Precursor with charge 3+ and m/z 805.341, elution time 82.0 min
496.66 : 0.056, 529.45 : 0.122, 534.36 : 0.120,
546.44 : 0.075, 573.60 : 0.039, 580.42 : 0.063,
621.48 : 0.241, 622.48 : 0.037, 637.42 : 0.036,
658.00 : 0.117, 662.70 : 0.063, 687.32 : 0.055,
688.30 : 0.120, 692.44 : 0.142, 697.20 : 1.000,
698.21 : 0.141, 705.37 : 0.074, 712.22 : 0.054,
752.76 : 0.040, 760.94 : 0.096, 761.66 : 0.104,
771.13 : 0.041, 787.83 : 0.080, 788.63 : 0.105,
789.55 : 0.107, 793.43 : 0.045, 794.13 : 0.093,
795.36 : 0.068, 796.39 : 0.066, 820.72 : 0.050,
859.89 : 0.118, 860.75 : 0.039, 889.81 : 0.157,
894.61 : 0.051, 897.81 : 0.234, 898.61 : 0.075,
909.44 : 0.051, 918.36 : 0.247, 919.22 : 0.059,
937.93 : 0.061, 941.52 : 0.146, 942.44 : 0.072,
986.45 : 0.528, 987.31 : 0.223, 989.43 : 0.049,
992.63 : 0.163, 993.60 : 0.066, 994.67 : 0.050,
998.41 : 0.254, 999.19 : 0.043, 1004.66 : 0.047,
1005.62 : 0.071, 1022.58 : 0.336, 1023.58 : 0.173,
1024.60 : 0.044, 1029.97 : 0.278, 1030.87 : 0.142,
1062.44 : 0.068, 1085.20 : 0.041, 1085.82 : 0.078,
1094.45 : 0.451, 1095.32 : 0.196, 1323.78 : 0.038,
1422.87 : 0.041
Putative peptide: GSFQC[+57.0215]GPC[+57.0215]QPGFVGDQASGC[+71.0371]QR (0.70)
Marked peaks:
| m/z | ion |
|---|---|
| 697.20 | y13^2+ |
| 1022.58 | b9 |
| 998.41 | y18^2+ |
| 918.36 | y17^2+ |
| 621.48 | y5 |
| 897.81 | b17^2+ |
| 1023.58 | b9 M+1 |
| 992.63 | y9 |
| 889.81 | y16^2+ |
| 692.44 | y6 |
| 534.36 | y4 |
| 760.94 | y14^2+ |
| 546.44 | y10^2+ |
| 1005.62 | b9-NH3 |
| 993.60 | y9 M+1 |
| 580.42 | b5 |
| 894.61 | b8 |
| 1422.87 | b13 |
| 1323.78 | b12 |
| 622.48 | y5 M+1 |
| 637.42 | b6 |

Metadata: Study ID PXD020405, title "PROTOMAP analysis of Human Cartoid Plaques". Derived from Homo sapiens. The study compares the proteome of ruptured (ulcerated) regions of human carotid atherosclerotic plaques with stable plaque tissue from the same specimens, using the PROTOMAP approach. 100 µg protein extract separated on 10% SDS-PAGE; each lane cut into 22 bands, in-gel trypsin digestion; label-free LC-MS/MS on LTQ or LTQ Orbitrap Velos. Sample conditions: material: carotid atherosclerotic plaque tissue; clinical group: carotid atherosclerosis; method: SDS-PAGE in-gel tryptic digest, label-free LC-MS/MS; fraction: gel band 5. Digestion: trypsin. Fragmented by CID. Fragment tolerance: 0.5 m/z.